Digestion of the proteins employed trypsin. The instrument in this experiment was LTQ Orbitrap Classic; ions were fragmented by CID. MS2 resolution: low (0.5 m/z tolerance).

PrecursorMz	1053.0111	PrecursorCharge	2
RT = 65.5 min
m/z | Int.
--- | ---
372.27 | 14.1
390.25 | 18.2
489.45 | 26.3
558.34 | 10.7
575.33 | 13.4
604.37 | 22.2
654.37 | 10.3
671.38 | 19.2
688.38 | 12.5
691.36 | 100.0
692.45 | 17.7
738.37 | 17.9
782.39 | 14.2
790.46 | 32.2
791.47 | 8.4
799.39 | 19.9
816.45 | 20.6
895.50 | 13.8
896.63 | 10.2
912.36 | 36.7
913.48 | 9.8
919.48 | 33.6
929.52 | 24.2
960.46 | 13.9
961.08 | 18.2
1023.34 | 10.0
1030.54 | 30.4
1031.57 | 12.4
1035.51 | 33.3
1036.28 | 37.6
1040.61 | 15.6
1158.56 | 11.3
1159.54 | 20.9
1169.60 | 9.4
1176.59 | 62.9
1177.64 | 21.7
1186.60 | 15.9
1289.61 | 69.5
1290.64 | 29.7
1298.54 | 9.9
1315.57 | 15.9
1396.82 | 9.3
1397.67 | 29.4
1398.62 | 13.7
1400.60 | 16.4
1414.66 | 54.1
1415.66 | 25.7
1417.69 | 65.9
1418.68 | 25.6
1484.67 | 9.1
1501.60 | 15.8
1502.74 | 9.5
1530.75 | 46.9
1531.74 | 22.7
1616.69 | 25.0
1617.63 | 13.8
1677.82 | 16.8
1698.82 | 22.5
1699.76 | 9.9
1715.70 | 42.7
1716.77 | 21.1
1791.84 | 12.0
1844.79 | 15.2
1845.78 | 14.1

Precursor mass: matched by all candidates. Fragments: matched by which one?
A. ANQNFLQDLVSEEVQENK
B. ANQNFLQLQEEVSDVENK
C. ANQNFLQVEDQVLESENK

(B)
Matched b and y ions stand at 13 for A, 25 for B and 14 for C.

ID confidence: near certain
Peak identities: 372.27: y3-H2O | 390.25: y3 | 558.34: b5-NH3 | 575.33: b5 | 604.37: y5 | 671.38: b6-NH3 | 688.38: b6 | 691.36: y6 | 692.45: y6 isotope | 790.46: y7 | 791.47: y7 isotope | 799.39: b7-NH3 | 816.45: b7 | 919.48: y8 | 929.52: b8 | 960.46: y16 2+ | 1040.61: b9-NH3 | 1158.56: y10-H2O | 1159.54: y10-NH3 | 1169.60: b10-NH3 | 1176.59: y10 | 1177.64: y10 isotope | 1186.60: b10 | 1289.61: y11 | 1290.64: y11 isotope | 1298.54: b11-NH3 | 1315.57: b11 | 1397.67: b12-NH3 | 1398.62: b12-NH3 isotope | 1414.66: b12 | 1415.66: b12 isotope | 1417.69: y12 | 1418.68: y12 isotope | 1484.67: b13-NH3 | 1530.75: y13 | 1531.74: y13 isotope | 1616.69: b14 | 1617.63: b14 isotope | 1677.82: y14 | 1698.82: b15-NH3 | 1699.76: b15-NH3 isotope | 1791.84: y15 | 1844.79: b16 | 1845.78: b16 isotope